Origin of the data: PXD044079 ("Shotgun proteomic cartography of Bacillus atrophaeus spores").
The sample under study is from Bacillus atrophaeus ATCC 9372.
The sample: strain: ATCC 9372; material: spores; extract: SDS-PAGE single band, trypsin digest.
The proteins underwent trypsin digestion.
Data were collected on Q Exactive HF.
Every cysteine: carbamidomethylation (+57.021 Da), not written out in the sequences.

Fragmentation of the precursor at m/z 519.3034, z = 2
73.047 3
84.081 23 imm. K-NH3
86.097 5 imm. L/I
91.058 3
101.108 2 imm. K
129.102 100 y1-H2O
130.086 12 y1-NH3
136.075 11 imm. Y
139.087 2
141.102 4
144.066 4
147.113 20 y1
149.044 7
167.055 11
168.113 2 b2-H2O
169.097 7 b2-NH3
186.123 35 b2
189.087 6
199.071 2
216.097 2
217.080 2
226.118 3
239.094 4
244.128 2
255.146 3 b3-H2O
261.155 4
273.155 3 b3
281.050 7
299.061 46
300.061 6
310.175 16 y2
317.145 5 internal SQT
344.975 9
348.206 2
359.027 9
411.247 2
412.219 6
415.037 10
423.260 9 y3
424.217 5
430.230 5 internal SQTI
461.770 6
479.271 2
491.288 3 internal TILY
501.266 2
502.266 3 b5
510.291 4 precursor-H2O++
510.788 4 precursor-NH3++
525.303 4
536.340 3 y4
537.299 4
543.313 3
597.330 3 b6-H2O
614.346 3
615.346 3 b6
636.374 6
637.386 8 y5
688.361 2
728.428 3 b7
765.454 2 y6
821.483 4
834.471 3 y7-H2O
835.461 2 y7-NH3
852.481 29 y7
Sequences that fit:
  GKSQTILYK	99%
Modifications: none
Mass error: +0.5 ppm
Backbone bonds with an ion: 7 of 8